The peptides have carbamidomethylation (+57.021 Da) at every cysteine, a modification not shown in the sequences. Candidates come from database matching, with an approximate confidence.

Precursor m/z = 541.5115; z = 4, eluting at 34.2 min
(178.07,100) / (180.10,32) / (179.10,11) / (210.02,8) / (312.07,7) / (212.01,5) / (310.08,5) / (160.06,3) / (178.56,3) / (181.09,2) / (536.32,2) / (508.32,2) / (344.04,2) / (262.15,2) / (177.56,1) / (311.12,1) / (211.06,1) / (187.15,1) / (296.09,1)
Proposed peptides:
1. RPGPGAPAAVTEEEHCTVER [0.60]
Precursor neutral mass: 2162.017 Da
Fragment annotation: no ion series assigned

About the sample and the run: Protease: trypsin. The data were collected using HCD fragmentation. The fragment scans are low resolution (about ±0.5 m/z).